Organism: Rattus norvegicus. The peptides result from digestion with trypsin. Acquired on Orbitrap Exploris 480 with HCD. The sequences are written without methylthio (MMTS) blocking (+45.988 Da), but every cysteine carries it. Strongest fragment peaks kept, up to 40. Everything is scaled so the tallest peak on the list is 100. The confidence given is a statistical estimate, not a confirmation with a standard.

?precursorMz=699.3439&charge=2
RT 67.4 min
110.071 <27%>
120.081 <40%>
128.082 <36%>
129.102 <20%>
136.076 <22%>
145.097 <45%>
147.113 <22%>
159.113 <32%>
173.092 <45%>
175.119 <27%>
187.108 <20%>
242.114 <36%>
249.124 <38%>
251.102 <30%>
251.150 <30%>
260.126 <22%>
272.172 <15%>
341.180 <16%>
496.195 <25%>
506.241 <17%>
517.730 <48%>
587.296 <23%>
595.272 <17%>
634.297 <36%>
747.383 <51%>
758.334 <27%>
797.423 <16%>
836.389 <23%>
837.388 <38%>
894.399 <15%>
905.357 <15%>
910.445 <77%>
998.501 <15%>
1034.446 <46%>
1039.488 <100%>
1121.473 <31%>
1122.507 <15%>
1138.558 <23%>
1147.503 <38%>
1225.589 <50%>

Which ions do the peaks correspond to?
175.119 is y1 +R, 506.241 is y4 +EMA, 634.297 is y5 +Q, 747.383 is y6 +L, 910.445 is y7 +Y, 1039.488 is y8 +E, 1138.558 is y9 +V, 1225.589 is y10 +S, 173.092 is b2 +TA, 260.126 is b3 +S, 242.114 is b3-H2O, 341.180 is b4-H2O, 145.097 is a2, 159.113 is SV-CO internal, 187.108 is SV internal, 136.076 is imm(Y)

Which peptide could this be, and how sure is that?
TASVEYLQEMAR (very strong, 99%)

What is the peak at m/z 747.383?
Ion y6 is the peak at m/z 747.383: the last 6 residues (LQEMAR), charge 1+.

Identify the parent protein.
Ring finger protein 213 (Rnf213, A0A8I6AKP6), residues 4179 to 4190; the same sequence is also encoded elsewhere (other genes: 1).